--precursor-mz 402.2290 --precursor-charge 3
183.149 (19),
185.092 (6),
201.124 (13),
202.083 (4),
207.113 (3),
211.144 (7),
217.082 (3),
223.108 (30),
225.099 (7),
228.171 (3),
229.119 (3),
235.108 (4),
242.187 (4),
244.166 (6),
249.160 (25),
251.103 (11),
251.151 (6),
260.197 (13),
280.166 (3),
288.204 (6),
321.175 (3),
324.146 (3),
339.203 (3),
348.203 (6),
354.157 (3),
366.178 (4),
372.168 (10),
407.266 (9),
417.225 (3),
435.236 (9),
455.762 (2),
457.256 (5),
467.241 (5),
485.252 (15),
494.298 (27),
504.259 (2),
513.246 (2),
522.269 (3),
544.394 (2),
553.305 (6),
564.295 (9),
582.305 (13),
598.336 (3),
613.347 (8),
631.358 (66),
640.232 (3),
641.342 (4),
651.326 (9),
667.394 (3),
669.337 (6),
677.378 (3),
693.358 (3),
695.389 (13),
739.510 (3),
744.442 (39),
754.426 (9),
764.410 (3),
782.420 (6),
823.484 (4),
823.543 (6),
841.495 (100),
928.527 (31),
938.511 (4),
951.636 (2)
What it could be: {"IYSPLHSFIK": 0.99}
Modifications: none | Elemental formula: C59H89N13O14 | Calculated mass: 1203.6652 Da | Error: -0.0 ppm | Matched intensity: 75% | Bonds covered: 7 of 9 | Protein: NAD-dependent histone deacetylase SIR2 (SIR2, P06700) | Residues whose order the peaks leave open: I1-Y2, I9-K10
Peak assignments:
183.149: int. PL-CO
185.092: int. SP
207.113: int. SF-CO
211.144: int. PL
223.108: int. YS-CO
225.099: int. HS
235.108: int. SF
242.187: y2-H2O
249.160: a2
251.103: int. YS
251.151: int. LH
260.197: y2
348.203: int. PLH
354.157: int. HSF-H2O
372.168: int. HSF
407.266: y3
435.236: int. SPLH
455.762: y8-H2O 2+
485.252: int. LHSF
494.298: y4
582.305: int. PLHSF
613.347: y5-H2O
631.358: y5
695.389: int. PLHSFI
744.442: y6
823.484: y7-H2O
841.495: y7
928.527: y8

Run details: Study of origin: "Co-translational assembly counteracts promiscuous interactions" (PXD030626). This sample is of Saccharomyces cerevisiae origin. Conditions of this sample: material: affinity pull-down eluate. Digest: trypsin. Note that the instrument was Orbitrap Fusion Lumos. Multiply charged fragments may be listed at their singly charged m/z, since the data were charge-deconvoluted.